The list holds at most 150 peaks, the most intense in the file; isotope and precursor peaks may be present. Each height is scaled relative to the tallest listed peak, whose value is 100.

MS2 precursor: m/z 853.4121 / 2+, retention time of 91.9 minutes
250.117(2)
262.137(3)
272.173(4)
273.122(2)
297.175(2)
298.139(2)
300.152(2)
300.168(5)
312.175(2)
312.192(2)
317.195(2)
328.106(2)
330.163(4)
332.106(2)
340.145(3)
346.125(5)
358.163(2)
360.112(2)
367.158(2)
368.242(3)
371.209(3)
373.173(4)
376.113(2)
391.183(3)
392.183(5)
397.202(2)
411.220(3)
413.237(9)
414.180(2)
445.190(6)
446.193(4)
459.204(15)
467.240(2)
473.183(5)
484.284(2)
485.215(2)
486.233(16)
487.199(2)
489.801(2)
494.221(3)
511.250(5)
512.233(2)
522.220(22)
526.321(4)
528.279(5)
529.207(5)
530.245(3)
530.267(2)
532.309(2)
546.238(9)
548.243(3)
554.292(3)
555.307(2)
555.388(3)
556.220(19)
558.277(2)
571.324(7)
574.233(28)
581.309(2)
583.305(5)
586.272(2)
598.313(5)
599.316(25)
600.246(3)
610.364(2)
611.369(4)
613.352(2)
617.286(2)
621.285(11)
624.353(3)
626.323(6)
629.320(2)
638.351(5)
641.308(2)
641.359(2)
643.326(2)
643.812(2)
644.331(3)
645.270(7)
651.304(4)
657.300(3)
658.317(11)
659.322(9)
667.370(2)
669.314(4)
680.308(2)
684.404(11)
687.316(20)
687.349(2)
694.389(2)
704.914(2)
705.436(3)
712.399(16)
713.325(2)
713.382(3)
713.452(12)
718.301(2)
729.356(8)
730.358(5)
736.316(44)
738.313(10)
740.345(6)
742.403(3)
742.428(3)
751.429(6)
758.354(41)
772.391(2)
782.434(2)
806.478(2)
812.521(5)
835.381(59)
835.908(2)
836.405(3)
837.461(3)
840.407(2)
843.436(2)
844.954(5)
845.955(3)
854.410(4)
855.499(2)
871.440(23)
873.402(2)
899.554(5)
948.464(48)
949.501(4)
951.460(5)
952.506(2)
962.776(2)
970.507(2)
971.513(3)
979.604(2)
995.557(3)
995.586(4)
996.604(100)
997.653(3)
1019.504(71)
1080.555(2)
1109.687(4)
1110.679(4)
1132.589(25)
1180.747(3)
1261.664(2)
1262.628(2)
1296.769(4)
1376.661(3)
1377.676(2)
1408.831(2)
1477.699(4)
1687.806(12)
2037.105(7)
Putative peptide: DLTDELALVDVMEDK 99%
Calculated mass: 1704.8128 Da
Mass error: -1.8 ppm
Share of listed intensity explained: 48%
Precursor neutral mass: 1704.810 Da
Residues whose order the peaks leave open: D1-L2, D14-K15
Interpreted peaks: y(2) (262.137), b(3) (330.163), TDE internal (346.125), y(3)-H2O (373.173), MED internal (376.113), y(3) (391.183), b(4) (445.190), b(4)+i (446.193), LTDE internal (459.204), y(4) (522.220), a(5) (546.238), b(5)-H2O (556.220), y(10)-NH3^2 (558.277), b(5) (574.233), y(5) (621.285), a(6) (659.322), b(6)-H2O (669.314), y(12)-NH3^2 (680.308), b(6) (687.316), y(6)-H2O (718.301), a(7) (730.358), y(6) (736.316), b(7)-H2O (740.345), b(7) (758.354), y(7) (835.381), a(8) (843.436), b(8) (871.440), y(8) (948.464), b(9)-H2O (952.506), b(9) (970.507), y(9) (1019.504), y(10) (1132.589), y(12) (1376.661), y(12)+i (1377.676), y(13) (1477.699)

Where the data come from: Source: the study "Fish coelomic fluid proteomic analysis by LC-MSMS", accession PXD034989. The protease here was trypsin. The measurements were made on timsTOF Pro.